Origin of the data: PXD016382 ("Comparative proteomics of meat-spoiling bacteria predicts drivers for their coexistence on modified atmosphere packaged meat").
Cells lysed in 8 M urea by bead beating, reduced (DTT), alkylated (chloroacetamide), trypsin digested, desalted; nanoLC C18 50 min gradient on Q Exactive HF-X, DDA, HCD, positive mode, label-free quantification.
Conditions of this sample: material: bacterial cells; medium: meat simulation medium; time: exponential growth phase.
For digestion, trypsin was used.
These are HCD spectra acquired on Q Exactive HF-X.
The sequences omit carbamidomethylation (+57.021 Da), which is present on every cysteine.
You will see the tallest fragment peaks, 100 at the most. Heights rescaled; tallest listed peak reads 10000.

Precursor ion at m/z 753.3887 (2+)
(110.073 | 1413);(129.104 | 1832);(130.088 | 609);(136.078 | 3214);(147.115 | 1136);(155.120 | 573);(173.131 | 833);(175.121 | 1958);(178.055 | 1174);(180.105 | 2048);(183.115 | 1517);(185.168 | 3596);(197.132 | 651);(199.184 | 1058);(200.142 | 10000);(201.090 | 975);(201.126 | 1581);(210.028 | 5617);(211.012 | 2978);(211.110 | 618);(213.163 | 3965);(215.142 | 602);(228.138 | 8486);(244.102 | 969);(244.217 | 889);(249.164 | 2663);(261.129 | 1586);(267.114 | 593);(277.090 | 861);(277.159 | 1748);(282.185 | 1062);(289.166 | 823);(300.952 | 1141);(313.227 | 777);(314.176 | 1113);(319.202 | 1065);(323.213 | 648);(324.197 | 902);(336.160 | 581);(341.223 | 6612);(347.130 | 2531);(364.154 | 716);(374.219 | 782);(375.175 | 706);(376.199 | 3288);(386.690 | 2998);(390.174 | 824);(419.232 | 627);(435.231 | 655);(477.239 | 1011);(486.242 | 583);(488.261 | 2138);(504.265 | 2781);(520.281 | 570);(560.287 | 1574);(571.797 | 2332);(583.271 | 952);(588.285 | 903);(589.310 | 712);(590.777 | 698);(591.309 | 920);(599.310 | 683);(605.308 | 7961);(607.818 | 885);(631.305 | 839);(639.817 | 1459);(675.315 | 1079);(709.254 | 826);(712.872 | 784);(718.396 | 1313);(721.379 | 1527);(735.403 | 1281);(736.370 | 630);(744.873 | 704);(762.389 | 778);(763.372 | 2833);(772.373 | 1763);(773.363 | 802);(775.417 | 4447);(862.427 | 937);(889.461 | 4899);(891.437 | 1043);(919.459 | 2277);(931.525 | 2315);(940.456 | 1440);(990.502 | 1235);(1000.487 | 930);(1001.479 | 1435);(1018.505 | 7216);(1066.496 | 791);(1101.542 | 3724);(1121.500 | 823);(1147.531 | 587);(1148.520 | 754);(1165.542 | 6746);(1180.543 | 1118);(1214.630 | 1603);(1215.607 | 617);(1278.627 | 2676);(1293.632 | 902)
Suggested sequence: NLLM(ox)ENGITQSNR
Probability: 0.90
Competing matches: -
Modified residues: oxidation on M4
Calculated mass: 1504.7304 Da
Explained intensity: 51%
Backbone bonds with an ion: 10 of 12
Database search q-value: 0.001
Source protein: Ethanolamine utilization protein EutQ (eutQ, A0A1D2KQP0)
Location: 15-27
Organism: Brochothrix thermosphacta
Residues whose order the peaks leave open: N1-L2, T9-Q10
Identified fragments: y_1 175.121 | int. IT-H2O 197.132 | a_2 200.142 | b_2-NH3 211.110 | int. IT 215.142 | b_2 228.138 | int. LM(ox) 261.129 | int. M(ox)E 277.090 | y_2 289.166 | a_3 313.227 | b_3-H2O 323.213 | b_3-NH3 324.197 | b_3 341.223 | int. LLM(ox) 374.219 | y_3 376.199 | int. LM(ox)E 390.174 | b_4 488.261 | y_10²⁺ 583.271 | y_5-NH3 588.285 | y_5 605.308 | y_11-CH4SO²⁺ 607.818 | y_11-NH3²⁺ 631.305 | y_11²⁺ 639.817 | y_6 718.396 | parent-CH4SO²⁺ 721.379 | parent-NH3²⁺ 744.873 | y_7 775.417 | y_8 889.461 | y_9-H2O 1000.487 | y_9-NH3 1001.479 | y_9 1018.505 | y_10-CH4SO 1101.542 | y_10-H2O 1147.531 | y_10-NH3 1148.520 | y_10 1165.542 | y_11-CH4SO 1214.630 | y_11 1278.627